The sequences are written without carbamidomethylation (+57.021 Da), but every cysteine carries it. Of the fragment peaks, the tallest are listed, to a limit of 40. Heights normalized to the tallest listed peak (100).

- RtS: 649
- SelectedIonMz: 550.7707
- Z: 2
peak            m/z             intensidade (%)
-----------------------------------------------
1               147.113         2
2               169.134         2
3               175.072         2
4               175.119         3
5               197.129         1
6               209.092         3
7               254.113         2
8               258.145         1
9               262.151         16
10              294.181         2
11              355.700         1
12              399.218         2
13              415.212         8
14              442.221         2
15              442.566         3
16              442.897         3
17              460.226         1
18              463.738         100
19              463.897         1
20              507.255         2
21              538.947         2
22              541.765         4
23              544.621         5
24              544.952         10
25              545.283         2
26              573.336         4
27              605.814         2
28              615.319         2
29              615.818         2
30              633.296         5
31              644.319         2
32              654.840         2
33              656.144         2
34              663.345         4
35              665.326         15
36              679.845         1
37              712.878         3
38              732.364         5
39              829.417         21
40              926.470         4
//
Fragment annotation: 175.119 (y1 +R), 262.151 (y2 +S), 633.296 (y6), 732.364 (y7 +V), 829.417 (y8 +P), 415.212 (y8++), 926.470 (y9 +P), 463.738 (y9++), 507.255 (y10++ +S), 175.072 (b2 +SS), 254.113 (b3-H2O), 541.765 (prec-H2O++), 169.134 (internal-PV-CO), 197.129 (internal-PV), 294.181 (internal-PPV)
Candidate: SSPPVGAQDSR
Estimated confidence: very high
Mods: none; Calculated mass: 1099.5258 Da; Precursor error: +1.0 ppm; Intensity explained: 70%; Bond coverage: 7 of 10; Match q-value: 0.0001; From protein: Uncharacterized protein (TGME49_212140, S8F060)

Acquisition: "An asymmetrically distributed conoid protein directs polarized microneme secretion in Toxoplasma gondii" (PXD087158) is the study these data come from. Species: Toxoplasma gondii ME49. Conditions of this sample: extract: streptavidin enrichment of biotinylated proteins, in-gel tryptic digest. Proteins were digested with trypsin.